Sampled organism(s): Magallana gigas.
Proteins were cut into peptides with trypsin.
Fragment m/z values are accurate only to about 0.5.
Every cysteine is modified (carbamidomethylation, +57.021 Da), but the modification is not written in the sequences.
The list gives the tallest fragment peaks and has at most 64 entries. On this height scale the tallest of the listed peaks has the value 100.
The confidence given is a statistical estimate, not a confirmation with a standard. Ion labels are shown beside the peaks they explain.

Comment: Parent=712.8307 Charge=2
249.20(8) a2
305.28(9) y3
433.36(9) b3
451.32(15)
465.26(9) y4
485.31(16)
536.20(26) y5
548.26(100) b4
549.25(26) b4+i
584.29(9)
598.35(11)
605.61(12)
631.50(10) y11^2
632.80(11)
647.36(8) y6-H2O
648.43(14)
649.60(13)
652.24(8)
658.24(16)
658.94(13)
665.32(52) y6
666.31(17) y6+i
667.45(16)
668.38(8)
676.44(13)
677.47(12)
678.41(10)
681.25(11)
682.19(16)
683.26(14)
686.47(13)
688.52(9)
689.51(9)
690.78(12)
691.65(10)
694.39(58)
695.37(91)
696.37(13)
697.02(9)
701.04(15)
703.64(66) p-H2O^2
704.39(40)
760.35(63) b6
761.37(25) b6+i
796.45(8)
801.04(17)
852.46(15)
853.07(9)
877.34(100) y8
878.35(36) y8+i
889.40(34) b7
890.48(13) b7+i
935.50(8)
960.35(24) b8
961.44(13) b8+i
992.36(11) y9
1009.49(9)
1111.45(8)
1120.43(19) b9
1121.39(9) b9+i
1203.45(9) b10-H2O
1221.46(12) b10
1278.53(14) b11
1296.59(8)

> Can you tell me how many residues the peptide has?
Residues: 12.

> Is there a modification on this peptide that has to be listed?
No, none.

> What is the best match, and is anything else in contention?
YIRDPDEACTGK, high

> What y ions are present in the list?
y3, y4, y5, y6, y8, y9 and y11.

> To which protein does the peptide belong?
NAD(P)H oxidase (H2O2-forming) (A0A8W8I9Z0), residues 326 to 337; it is shared, with other genes numbering 1.

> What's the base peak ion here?
The m/z 548.26 peak is b4, meaning the first 4 residues (YIRD), charge 1+.

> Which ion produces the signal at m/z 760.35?
m/z 760.35 corresponds to b6, i.e. the first 6 residues (YIRDPD), charge 1+.